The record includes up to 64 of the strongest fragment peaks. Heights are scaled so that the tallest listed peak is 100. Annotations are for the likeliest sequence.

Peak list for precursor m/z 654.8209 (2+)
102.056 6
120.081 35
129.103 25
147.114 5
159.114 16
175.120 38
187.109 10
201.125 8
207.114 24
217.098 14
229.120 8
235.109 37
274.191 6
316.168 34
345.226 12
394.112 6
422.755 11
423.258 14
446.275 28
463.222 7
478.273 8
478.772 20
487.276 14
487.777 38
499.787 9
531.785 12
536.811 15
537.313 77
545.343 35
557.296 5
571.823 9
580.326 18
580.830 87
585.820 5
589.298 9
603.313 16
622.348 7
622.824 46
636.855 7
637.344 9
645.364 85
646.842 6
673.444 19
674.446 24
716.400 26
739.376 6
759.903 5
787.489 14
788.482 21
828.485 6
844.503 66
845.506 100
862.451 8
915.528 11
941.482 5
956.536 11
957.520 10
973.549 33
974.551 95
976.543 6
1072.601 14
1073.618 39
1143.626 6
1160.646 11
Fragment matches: [(102.056, "imm. E"), (175.120, "y1"), (274.191, "y2"), (345.226, "y3"), (394.112, "b3"), (422.755, "y7^2"), (499.787, "y9-CH4SO^2"), (531.785, "y9^2"), (589.298, "y10^2"), (603.313, "y5"), (622.824, "precursor-CH4SO^2"), (716.400, "y6"), (844.503, "y7"), (915.528, "y8")]
Leading candidate: MDM[Oxidation]AKIEEAVR 90%
Modified residues: oxidation on M3
Matched intensity: 19%
Cleavages seen: 9 of 10
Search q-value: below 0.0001
From protein: GTP cyclohydrolase 1 (folE, A0A8S0WFR2)
Protein positions: 1-11
Organism: Acididesulfobacillus acetoxydans
Stretches of unproven order: none
Likely co-fragmented peptide: FSVEGNKVTAVR, 2+, precursor 653.86. Ions: b2 235.109, y4 446.275, b4 463.222, y5 545.343, y6 673.444, y9 973.549

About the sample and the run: Sampled organism(s): Acididesulfobacillus acetoxydans. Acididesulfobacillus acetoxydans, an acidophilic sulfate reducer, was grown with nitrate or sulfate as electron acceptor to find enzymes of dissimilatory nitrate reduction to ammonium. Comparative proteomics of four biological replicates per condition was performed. The sample: strain: DSM 29876; material: cells; medium: anoxic basal medium with glycerol and yeast extract; time: mid-exponential phase; treatment: nitrate as electron acceptor (20 mM nitrate). Protease for the digest: trypsin. Measured on Orbitrap Exploris 480 (HCD).